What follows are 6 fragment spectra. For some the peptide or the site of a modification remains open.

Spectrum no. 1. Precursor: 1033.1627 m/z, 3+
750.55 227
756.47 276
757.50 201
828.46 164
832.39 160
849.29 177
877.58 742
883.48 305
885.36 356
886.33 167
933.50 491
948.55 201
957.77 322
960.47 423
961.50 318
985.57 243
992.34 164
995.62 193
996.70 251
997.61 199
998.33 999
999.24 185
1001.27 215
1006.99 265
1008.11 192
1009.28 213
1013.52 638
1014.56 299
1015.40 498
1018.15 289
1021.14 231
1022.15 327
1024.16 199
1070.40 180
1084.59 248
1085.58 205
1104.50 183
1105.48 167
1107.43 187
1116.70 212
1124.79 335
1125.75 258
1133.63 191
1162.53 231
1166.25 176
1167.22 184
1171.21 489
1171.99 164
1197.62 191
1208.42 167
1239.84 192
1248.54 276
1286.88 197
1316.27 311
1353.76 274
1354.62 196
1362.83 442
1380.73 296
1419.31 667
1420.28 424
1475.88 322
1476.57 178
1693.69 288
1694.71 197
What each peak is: {"y7": 756.47, "b8": 849.29, "y8": 885.36, "y8 M+1": 886.33, "b19-H2O++": 948.55, "b19++": 957.77, "b20++": 1006.99, "y19++": 1009.28, "y9": 1013.52, "y9 M+1": 1014.56, "y10": 1084.59, "y10 M+1": 1085.58, "y22++": 1124.79, "b23++": 1171.21, "b12": 1208.42, "y24++": 1239.84, "b13-NH3": 1248.54, "b27-H2O++": 1353.76, "b27++": 1362.83, "b28++": 1419.31, "b29++": 1475.88}
Top candidate: SFMGPVMVGSSQGGM(ox)SIEDVAQENPTAILK at M+1
Confidence: 80%
Next best: SFMGPVM(ox)VGSSQGGMSIEDVAQENPTAILK at M+1 - 5%
Precursor neutral mass: 3096.466 Da (M+1 peak)

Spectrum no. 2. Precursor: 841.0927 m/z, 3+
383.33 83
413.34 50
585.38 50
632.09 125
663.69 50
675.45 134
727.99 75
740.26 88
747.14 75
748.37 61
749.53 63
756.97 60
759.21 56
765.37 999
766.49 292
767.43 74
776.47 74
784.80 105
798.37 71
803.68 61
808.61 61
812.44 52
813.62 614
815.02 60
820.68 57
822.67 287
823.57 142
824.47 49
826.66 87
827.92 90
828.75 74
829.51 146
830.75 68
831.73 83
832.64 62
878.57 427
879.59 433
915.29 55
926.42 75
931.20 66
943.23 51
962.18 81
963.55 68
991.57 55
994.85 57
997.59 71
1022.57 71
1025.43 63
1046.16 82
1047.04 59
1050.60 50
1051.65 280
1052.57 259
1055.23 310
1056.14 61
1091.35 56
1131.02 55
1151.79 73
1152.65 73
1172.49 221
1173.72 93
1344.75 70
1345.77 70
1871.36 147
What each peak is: {"y7++": 383.33, "b4": 413.34, "y12++": 632.09, "y13++": 675.45, "y14-H2O++ or y14-NH3++": 740.26, "b14-H2O++": 756.97, "y7": 765.37, "y7 M+1": 766.49, "y15++": 798.37, "b15-H2O++": 813.62, "b15++": 822.67, "y8": 878.57, "b8": 926.42, "y9": 991.57, "b9": 1025.43, "y19-H2O++": 1046.16, "y19++": 1055.23, "b10": 1172.49}
Top candidate: VELAPWN(deam)DVFSPSSILPASFTSR
Confidence: 85%
Next best: n/a
Precursor error: +1.0 ppm
Organism: Magallana gigas
Precursor neutral mass: 2520.256 Da

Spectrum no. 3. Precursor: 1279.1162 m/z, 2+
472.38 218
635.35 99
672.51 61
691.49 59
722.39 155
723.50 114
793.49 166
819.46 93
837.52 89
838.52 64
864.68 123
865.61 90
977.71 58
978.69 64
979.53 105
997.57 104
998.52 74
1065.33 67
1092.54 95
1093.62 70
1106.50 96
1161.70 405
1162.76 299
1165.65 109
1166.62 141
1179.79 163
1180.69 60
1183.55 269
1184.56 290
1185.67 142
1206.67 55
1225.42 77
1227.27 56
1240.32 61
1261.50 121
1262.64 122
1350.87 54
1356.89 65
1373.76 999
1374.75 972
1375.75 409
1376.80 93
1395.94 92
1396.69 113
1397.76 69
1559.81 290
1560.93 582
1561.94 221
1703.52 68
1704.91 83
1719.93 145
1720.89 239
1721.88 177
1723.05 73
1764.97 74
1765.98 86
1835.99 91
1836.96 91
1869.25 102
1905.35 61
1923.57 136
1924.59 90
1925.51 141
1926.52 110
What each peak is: {"y4": 472.38, "y5": 635.35, "b7-H2O": 672.51, "y6": 722.39, "y7": 793.49, "b8-H2O": 819.46, "b8": 837.52, "y8": 864.68, "y9": 977.71, "b9-H2O": 979.53, "b9": 997.57, "b9 M+1": 998.52, "y11": 1161.70, "y11 M+1": 1162.76, "b10-H2O": 1165.65, "y21++": 1179.79, "b10": 1183.55, "b11-H2O": 1262.64, "y13": 1373.76, "y13 M+1": 1374.75, "y14": 1559.81, "y15": 1719.93}
Top candidate: VVFSAEGFC(cam)WPDPSLAASYPEVK at M+1
Confidence: 99%
Next best: n/a
Precursor neutral mass: 2556.218 Da (M+1 peak)

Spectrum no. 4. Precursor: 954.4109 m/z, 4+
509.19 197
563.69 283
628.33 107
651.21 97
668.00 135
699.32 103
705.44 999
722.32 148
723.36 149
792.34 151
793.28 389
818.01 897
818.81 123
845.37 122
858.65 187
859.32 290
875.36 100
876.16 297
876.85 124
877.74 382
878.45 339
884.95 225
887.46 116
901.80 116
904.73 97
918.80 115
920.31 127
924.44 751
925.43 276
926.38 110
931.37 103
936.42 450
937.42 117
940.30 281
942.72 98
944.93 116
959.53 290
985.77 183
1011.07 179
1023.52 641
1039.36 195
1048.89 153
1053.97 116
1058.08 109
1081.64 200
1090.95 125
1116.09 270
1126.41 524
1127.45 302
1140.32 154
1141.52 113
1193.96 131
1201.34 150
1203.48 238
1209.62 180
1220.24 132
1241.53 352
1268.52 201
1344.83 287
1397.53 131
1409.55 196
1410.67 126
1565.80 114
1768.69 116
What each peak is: {"y10++": 563.69, "b7": 651.21, "y13++": 705.44, "b8": 722.32, "b9": 793.28, "y15++": 818.01, "y7": 859.32, "y16++": 875.36, "b18++": 884.95, "b10": 924.44, "b10 M+1": 925.43, "y8-H2O": 940.30, "y18++": 959.53, "y19++": 1023.52, "b11": 1039.36, "b22-H2O++": 1081.64, "b22++": 1090.95, "y21++": 1116.09, "y10": 1126.41, "y10 M+1": 1127.45, "b12": 1140.32, "b12 M+1": 1141.52, "b24-H2O++": 1193.96, "b24++": 1203.48, "y11": 1241.53, "b13": 1268.52, "b27++": 1344.83, "b14": 1397.53, "y13": 1409.55, "y13 M+1": 1410.67, "b18": 1768.69}
Top candidate: AAPPADQAAMDTQEGEGQQPADPQPADPAVEEQGMEH at M+1
Confidence: 80%
Next best: AAPPADQAAMDTQEGEGQQ(deam)PADPQPADPAVEEQGMEH - 5%
Precursor neutral mass: 3813.614 Da (M+1 peak)

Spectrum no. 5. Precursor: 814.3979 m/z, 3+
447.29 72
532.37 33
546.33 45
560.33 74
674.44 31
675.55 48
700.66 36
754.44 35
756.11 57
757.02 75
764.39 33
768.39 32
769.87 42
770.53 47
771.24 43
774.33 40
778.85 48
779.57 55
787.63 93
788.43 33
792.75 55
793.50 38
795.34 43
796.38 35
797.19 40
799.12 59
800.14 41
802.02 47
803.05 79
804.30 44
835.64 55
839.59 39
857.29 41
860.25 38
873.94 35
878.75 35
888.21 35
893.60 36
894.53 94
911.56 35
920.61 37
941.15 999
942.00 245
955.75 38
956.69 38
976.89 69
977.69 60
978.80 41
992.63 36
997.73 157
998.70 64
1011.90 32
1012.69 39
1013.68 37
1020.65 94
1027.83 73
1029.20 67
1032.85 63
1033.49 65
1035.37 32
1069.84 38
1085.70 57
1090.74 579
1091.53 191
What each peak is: {"b4": 447.29, "b5": 560.33, "y6": 787.63, "y6 M+1": 788.43, "y15++": 941.15, "y16++": 997.73, "b9": 1020.65, "y18++": 1090.74}
Top candidate: FIDALPAYEAHFYDEIEQLR at M+1
Confidence: 65%
Next best: FIDALPAYEAHFYDEIEQ(deam)LR - 30%
Precursor neutral mass: 2440.172 Da (M+1 peak)

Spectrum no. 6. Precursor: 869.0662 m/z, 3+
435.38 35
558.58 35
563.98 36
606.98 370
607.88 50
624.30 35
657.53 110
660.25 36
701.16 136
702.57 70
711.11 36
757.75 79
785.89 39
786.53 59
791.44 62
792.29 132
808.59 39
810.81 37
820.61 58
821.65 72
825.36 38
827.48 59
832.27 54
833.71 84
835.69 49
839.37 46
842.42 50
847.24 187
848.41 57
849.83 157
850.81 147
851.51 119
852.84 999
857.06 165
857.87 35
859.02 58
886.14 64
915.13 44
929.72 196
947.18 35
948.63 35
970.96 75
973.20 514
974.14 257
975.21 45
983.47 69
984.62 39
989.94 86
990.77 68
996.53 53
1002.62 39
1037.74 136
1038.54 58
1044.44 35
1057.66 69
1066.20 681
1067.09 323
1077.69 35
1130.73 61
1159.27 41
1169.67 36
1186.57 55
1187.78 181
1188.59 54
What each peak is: {"y11++": 606.98, "y12++": 657.53, "b7": 660.25, "y13++": 701.16, "y7": 791.44, "y23+++": 792.29, "y15++": 821.65, "y16++": 886.14, "y17++": 929.72, "y18++": 973.20, "y19++": 1037.74, "y20++": 1066.20, "y21++": 1130.73, "y22++": 1159.27, "y23++": 1187.78}
Top candidate: ETGGEGESSEQLSTPPVKEDEDVGK at M+1
Confidence: 99%
Next best: n/a
Precursor neutral mass: 2604.177 Da (M+1 peak)

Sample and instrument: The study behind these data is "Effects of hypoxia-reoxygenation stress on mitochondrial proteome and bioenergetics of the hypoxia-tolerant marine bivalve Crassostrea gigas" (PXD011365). The sample is from Magallana gigas. Recorded for this sample: material: gill mitochondria; extract: phosphoprotein-enriched mitochondrial proteins. The enzyme used for digestion was trypsin. Expect fragment mass errors of up to 0.5 m/z.